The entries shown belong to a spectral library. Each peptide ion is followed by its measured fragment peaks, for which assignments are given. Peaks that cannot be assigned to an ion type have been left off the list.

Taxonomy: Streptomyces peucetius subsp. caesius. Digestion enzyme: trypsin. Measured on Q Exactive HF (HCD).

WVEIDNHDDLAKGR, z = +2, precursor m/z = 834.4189
158.092, 20 [y1-NH3];
159.092, 33 [imm. W];
175.119, 100 [y1];
232.141, 38 [y2];
258.161, 98 [a2];
286.156, 57 [b2];
415.197, 41 [b3];
544.362, 47 [y5];
659.387, 26 [y6];
691.835, 32 [y12++];
774.415, 56 [y7];
825.415, 93 [prec-H2O++];
825.904, 52 [prec-NH3++];
911.471, 29 [y8];
1025.512, 52 [y9];
1140.545, 92 [y10];
1253.618, 27 [y11];
1382.662, 40 [y12]
Estimated confidence: 0.90

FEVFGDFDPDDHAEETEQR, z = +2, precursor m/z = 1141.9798
175.119, 10 [y1];
219.148, 7 [internal VF-CO];
235.108, 3 [internal DF-CO];
247.144, 5 [internal VF];
249.123, 29 [a2];
263.103, 7 [internal DF];
277.118, 86 [b2];
303.178, 28 [y2];
320.124, 18 [internal FGD];
328.114, 4 [internal DPD];
358.175, 3 [b3-H2O];
376.187, 37 [b3];
378.130, 3 [internal DFD];
419.194, 8 [internal VFGD];
432.219, 3 [y3];
435.151, 9 [internal GDFD];
465.172, 5 [internal PDDH];
495.258, 3 [a4];
523.254, 4 [b4];
533.268, 20 [y4];
536.213, 4 [internal PDDHA];
557.743, 3 [y9++];
644.299, 3 [y5-H2O];
654.772, 4 [y11-H2O++];
662.311, 16 [y5];
663.781, 28 [y11++];
665.255, 4 [internal PDDHAE];
695.305, 7 [b6];
791.355, 16 [y6];
794.824, 5 [y13++];
862.389, 22 [y7];
880.853, 7 [y15++];
954.389, 6 [y16++];
957.394, 4 [b8];
999.450, 44 [y8];
1003.915, 5 [y17++];
1114.475, 20 [y9];
1132.963, 3 [prec-H2O++];
1229.501, 4 [y10];
1308.542, 7 [y11-H2O];
1309.539, 7 [y11-NH3];
1326.556, 100 [y11];
1423.564, 3 [y12-H2O];
1441.579, 14 [y12];
1588.647, 10 [y13];
1760.705, 11 [y15];
1907.771, 6 [y16]
Estimated confidence: 0.99